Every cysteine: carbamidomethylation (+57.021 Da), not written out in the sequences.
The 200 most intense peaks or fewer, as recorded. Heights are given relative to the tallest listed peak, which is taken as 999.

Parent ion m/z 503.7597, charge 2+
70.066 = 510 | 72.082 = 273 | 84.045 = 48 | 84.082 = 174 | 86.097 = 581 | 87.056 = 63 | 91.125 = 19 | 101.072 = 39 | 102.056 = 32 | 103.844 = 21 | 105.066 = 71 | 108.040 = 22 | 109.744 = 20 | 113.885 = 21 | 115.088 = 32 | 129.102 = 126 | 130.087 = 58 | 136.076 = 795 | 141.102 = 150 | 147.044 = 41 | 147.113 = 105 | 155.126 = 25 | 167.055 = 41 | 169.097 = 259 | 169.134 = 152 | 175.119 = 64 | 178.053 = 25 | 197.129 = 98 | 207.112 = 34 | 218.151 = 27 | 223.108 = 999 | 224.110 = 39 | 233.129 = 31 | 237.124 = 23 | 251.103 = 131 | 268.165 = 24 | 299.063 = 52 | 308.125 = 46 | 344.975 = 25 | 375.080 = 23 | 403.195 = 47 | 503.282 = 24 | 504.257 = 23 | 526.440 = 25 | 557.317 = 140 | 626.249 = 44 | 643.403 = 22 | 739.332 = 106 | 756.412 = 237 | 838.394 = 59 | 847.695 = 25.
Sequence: no peptide assigned

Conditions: Digestion: trypsin. Note that the instrument was Q Exactive Plus. Peaks come from MaxQuant's processed lists, in which most multiply charged fragments are given as 1+.